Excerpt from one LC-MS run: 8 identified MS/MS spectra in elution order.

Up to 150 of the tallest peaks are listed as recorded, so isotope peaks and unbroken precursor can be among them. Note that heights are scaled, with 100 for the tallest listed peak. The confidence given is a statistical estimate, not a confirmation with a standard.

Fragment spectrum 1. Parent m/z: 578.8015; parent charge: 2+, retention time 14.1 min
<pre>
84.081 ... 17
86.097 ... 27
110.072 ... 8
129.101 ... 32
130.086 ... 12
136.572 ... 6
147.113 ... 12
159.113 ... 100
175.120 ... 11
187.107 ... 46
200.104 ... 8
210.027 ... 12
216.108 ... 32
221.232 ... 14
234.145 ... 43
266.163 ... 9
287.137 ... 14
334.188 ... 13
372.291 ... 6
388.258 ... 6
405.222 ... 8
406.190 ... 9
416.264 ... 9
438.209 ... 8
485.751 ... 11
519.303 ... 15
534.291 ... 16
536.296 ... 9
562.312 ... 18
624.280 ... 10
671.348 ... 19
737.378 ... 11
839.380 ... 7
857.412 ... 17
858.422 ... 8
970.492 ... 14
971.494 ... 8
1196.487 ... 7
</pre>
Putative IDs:
1. SVLGEHKGDSK	almost certain, 99%
Mods: none
Matched intensity: 66%
Bond coverage: 7 of 10
Protein match: Glycerol uptake facilitator protein (SP_1491, A0A0H2UQR5)
Protein positions: 252-262
Taxon: Streptococcus pneumoniae
Neutral mass: 1155.588 Da
Matched peaks: 84.08 (imm K-NH3) | 86.10 (imm L/I) | 110.07 (imm H) | 129.10 (y1-H2O) | 130.09 (y1-NH3) | 147.11 (y1) | 159.11 (a2) | 187.11 (b2) | 234.15 (y2) | 266.16 (int(HK)) | 406.19 (y4) | 438.21 (int(HKGD)) | 485.75 (y9++) | 534.29 (y5) | 671.35 (y6) | 857.41 (y8) | 858.42 (y8 isotope) | 970.49 (y9) | 971.49 (y9 isotope)

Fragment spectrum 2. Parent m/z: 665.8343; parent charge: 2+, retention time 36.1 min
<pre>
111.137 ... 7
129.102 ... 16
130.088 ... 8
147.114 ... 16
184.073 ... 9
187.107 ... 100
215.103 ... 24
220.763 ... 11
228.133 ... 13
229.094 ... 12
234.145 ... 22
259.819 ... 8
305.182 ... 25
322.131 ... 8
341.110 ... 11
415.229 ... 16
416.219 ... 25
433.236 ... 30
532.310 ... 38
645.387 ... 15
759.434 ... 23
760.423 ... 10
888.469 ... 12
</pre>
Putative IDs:
1. DVNNENIVQASK	almost certain, 99%
Mods: none
Matched intensity: 86%
Bond coverage: 9 of 11
Protein match: Sugar ABC transporter, sugar-binding protein (SP_1683, A0A0H2URD1)
Protein positions: 137-148
Taxon: Streptococcus pneumoniae
Neutral mass: 1329.654 Da
Matched peaks: 129.10 (y1-H2O) | 130.09 (y1-NH3) | 147.11 (y1) | 187.11 (a2) | 215.10 (b2) | 228.13 (int(NI)) | 229.09 (int(NN)) | 234.15 (y2) | 305.18 (y3) | 415.23 (y4-H2O) | 416.22 (y4-NH3) | 433.24 (y4) | 532.31 (y5) | 645.39 (y6) | 759.43 (y7) | 888.47 (y8)

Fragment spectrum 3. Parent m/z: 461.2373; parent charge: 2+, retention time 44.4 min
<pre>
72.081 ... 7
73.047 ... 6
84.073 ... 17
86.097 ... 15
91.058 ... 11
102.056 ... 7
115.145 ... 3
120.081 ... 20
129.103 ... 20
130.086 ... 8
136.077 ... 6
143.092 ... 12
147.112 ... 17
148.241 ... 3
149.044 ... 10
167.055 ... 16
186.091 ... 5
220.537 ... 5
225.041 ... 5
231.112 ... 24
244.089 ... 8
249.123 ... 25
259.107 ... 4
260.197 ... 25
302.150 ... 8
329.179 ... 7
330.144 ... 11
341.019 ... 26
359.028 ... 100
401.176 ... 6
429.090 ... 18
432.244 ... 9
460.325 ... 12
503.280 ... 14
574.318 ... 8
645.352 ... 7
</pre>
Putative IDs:
1. EFAAAGDLK	almost certain, 99%
Mods: none
Matched intensity: 39%
Bond coverage: 6 of 8
Protein match: Chaperone protein DnaJ (dnaJ, P95830)
Protein positions: 351-359
Taxon: Streptococcus pneumoniae
Neutral mass: 920.460 Da
Matched peaks: 86.10 (imm L/I) | 102.06 (a1) | 120.08 (imm F) | 129.10 (y1-H2O) | 130.09 (y1-NH3) | 147.11 (y1) | 249.12 (a2) | 259.11 (b2-H2O) | 260.20 (y2) | 330.14 (b3-H2O) | 401.18 (b4-H2O) | 432.24 (y4) | 503.28 (y5) | 574.32 (y6) | 645.35 (y7)

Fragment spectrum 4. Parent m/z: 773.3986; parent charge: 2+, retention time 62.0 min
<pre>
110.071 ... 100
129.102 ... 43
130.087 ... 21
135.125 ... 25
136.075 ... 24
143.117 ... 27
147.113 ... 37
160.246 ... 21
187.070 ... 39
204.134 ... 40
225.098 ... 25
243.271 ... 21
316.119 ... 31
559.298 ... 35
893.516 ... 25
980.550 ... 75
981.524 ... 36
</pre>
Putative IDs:
1. ADELHSYLTAQGLK	highly likely, 90%
Mods: none
Matched intensity: 73%
Bond coverage: 6 of 13
Protein match: DEAD-box ATP-dependent RNA helicase CshB (cshB, A0A0H2UPE7)
Protein positions: 255-268
Taxon: Streptococcus pneumoniae
Neutral mass: 1544.783 Da
Matched peaks: 110.07 (imm H) | 129.10 (y1-H2O) | 130.09 (y1-NH3) | 136.08 (imm Y) | 147.11 (y1) | 187.07 (b2) | 225.10 (int(HS)) | 316.12 (b3) | 559.30 (y10++) | 893.52 (y8) | 980.55 (y9)

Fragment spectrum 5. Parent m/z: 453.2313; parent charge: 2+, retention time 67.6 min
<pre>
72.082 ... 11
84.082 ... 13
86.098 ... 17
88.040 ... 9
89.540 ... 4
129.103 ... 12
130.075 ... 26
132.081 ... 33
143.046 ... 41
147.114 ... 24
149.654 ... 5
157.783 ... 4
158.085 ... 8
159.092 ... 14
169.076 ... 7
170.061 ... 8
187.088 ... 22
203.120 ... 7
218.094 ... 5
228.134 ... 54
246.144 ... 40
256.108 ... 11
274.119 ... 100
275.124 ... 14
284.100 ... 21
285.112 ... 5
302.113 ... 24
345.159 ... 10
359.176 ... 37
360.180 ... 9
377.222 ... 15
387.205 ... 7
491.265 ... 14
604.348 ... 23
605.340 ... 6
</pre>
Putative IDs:
1. DWLNMVK	almost certain, 98%
Mods: none
Matched intensity: 65%
Bond coverage: 4 of 6
Protein match: GTP diphosphokinase (relA, A0A0H2UR16)
Protein positions: 463-469
Taxon: Streptococcus pneumoniae
Neutral mass: 904.448 Da
Matched peaks: 72.08 (imm V) | 84.08 (imm K-NH3) | 86.10 (imm L/I) | 88.04 (a1) | 129.10 (y1-H2O) | 147.11 (y1) | 159.09 (imm W) | 228.13 (int(LN)) | 274.12 (a2) | 275.12 (a2 isotope) | 284.10 (b2-H2O) | 302.11 (b2) | 345.16 (int(NMV)) | 359.18 (int(LNM)) | 360.18 (int(LNM) isotope) | 377.22 (y3) | 387.21 (a3) | 491.27 (y4) | 604.35 (y5)

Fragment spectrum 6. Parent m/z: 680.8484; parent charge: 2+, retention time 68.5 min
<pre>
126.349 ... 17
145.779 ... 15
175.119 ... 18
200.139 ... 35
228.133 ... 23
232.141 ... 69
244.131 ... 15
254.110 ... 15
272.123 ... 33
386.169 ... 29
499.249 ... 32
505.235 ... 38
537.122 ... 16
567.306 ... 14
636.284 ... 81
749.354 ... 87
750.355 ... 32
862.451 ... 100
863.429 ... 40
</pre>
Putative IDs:
1. DGVNILIMGTDGR	almost certain, 99%
Mods: none
Matched intensity: 86%
Bond coverage: 8 of 12
Protein match: Regulatory protein MsrR (SP_1368, A0A0H2UQH2)
Protein positions: 142-154
Taxon: Streptococcus pneumoniae
Neutral mass: 1359.682 Da
Matched peaks: 175.12 (y1) | 200.14 (int(NI-CO)) | 228.13 (int(NI)) | 232.14 (y2) | 244.13 (a3) | 254.11 (b3-H2O) | 272.12 (b3) | 386.17 (b4) | 499.25 (b5) | 505.24 (y5) | 636.28 (y6) | 749.35 (y7) | 750.36 (y7 isotope) | 862.45 (y8)

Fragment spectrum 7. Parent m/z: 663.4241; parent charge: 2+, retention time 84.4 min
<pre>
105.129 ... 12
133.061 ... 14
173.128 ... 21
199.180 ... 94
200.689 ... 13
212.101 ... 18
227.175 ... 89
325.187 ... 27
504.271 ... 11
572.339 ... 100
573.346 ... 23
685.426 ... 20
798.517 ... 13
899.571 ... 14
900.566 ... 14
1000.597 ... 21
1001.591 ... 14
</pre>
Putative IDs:
1. LLVTTLLPNITK	almost certain, 99%
Mods: none
Matched intensity: 81%
Bond coverage: 6 of 11
Protein match: Trk system potassium uptake protein TrkA (SP_0480, A0A0H2UNN9)
Protein positions: 431-442
Taxon: Streptococcus pneumoniae
Neutral mass: 1324.834 Da
Matched peaks: 199.18 (a2) | 212.10 (int(PN)) | 227.18 (b2) | 325.19 (int(LPN)) | 572.34 (y5) | 573.35 (y5 isotope) | 685.43 (y6) | 798.52 (y7) | 899.57 (y8) | 1000.60 (y9)

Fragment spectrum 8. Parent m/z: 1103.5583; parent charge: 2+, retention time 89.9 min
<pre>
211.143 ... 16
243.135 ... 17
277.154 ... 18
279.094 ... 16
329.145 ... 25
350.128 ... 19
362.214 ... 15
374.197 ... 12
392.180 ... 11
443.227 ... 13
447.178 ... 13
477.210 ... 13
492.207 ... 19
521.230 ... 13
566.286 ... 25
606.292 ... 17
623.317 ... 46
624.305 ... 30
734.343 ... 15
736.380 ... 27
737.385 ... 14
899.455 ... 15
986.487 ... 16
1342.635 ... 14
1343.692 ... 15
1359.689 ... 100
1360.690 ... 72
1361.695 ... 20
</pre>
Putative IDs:
1. AAADYLEIPLYSYLGGFNTK	highly likely, 90%
Mods: none
Matched intensity: 69%
Bond coverage: 8 of 19
Protein match: Enolase (eno, Q97QS2)
Protein positions: 121-140
Taxon: Streptococcus pneumoniae
Neutral mass: 2205.102 Da
Matched peaks: 211.14 (int(IP)) | 243.14 (int(LE)) | 277.15 (int(YL)) | 329.15 (b4) | 392.18 (int(DYL)) | 492.21 (b5) | 566.29 (y5) | 606.29 (y6-NH3) | 623.32 (y6) | 734.34 (b7) | 737.39 (int(PLYSYL)) | 899.46 (y8) | 986.49 (y9) | 1359.69 (y12) | 1360.69 (y12 isotope) | 1361.70 (y12 2nd isotope)

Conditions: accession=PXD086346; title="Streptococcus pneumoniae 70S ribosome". The sample material stems from Streptococcus pneumoniae TIGR4. The study checks for ribosomal protein bL27 and its N-terminal processing in purified 70S ribosomes of Streptococcus pneumoniae. Ribosomes from wild-type TIGR4 are compared with those from a TIGR4 mutant lacking the Prp protease, one run each. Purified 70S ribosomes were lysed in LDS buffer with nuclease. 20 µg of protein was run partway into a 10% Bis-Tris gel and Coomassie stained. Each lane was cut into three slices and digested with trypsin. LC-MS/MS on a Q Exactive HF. The sample: strain: TIGR4; material: purified 70S ribosome; extract: in-gel trypsin digest, three gel slices. Proteins were proteolysed with trypsin. Instrument used: Q Exactive HF.